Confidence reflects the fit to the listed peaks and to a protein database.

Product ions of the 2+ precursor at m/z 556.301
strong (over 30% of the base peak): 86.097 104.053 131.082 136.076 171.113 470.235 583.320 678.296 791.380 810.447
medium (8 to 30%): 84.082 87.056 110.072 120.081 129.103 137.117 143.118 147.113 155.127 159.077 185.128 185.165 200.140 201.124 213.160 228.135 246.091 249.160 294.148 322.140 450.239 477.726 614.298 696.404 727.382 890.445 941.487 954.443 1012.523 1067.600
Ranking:
#1 VAMNILNNGR[Label:13C(6)15N(4)], probability 99%
Modifications: a heavy SILAC label on R10
Formula: C39[13C]6H80N12[15N]4O14S
Explained intensity: 46%
Bonds covered: 7 of 9
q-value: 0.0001
Neutral mass: 1110.587 Da
Order not fixed by the main ion series: N7-G9
Labelled peaks: {"86.097": "imm. L/I", "87.056": "imm. N", "104.053": "imm. M", "143.118": "a2", "171.113": "b2", "185.128": "y1", "200.140": "internal NI-CO", "228.135": "internal NI", "246.091": "internal MN", "470.235": "y4", "583.320": "y5", "696.404": "y6", "810.447": "y7", "941.487": "y8", "1012.523": "y9"}

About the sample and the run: In terms of species, the sample is from Drosophila melanogaster. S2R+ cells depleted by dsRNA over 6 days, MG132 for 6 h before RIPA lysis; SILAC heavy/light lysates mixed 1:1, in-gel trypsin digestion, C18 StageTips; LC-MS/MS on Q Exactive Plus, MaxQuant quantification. The sample: strain: S2R+; material: cells; silac mix: Hakai knockdown (heavy) vs lacZ control knockdown (light), forward. The protein sample was treated with trypsin for digestion. Spectra were acquired by HCD fragmentation; the instrument was Q Exactive Plus.